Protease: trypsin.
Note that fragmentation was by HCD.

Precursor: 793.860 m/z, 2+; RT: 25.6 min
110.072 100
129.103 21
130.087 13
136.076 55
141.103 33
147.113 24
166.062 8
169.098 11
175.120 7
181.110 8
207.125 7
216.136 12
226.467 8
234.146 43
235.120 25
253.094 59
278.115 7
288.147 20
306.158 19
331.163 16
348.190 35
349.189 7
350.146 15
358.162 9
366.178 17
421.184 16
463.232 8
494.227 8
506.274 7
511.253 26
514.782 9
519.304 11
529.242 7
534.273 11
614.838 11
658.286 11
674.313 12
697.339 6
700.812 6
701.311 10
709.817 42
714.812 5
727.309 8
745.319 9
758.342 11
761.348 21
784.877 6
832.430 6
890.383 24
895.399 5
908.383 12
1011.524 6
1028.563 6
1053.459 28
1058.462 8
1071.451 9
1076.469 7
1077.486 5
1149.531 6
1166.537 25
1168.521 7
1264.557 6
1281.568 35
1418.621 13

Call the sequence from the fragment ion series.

The 2+ precursor at m/z 793.860 corresponds to a neutral mass of 1585.705 Da.

Here is the y series, read from the C-terminus and starting from water plus a proton (19.018):
y1 147.113: +128.095 = K
y2 234.146: +87.033 = S
y3 348.190: +114.044 = N
y4 511.253: +163.063 = Y
y5 674.313: +163.060 = Y
y6 761.348: +87.035 = S
y7 890.383: +129.035 = E
y8 1053.459: +163.076 = Y
y9 1166.537: +113.078 = L/I
y10 1281.568: +115.031 = D
y11 1418.621: +137.053 = H
What is left from the last y ion to MH+: 168.09 = a gap that could be A + P

b ions, from the N-terminus, starting at a proton (1.007):
b2 169.098: +168.091 = a gap that could be A + P
b3 306.158: +137.060 = H
b4 421.184: +115.026 = D
b5 534.273: +113.089 = L/I
b6 697.339: +163.066 = Y
b 1076.469: +379.130 = a stretch of undetermined residues

Putting the steps together: <168.091>HDLYESYYNSK. This is not a full sequence. Mass does not tell L from I, so L stands for either.

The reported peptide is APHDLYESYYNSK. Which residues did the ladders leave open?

AP weighs 168.090, for the gap of 168.091.
Whole peptide: calculated 1585.705 Da, measured 1585.705.

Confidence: 0.99
Annotated peaks:
mz,ion
147.113,y1+
234.146,y2+
348.190,y3+
511.253,y4+
674.313,y5+
761.348,y6+
890.383,y7+
1053.459,y8+
1166.537,y9+
1281.568,y10+
1418.621,y11+
709.817,y11++
758.342,y12++
169.098,b2+
306.158,b3+
421.184,b4+
534.273,b5+
697.339,b6+
1076.469,b9+
129.103,y1-H2O+
130.087,y1-NH3+
216.136,y2-H2O+
331.163,y3-NH3+
494.227,y4-NH3+
1264.557,y10-NH3+
700.812,y11-H2O++
701.311,y11-NH3++
288.147,b3-H2O+
895.399,b8-H2O+
1058.462,b9-H2O+
141.103,a2+
506.274,a5+
207.125,internal PH-CO
235.120,internal PH
253.094,internal HD
278.115,internal YN
350.146,internal PHD
366.178,internal HDL
463.232,internal PHDL
529.242,internal HDLY
110.072,imm(H)
136.076,imm(Y)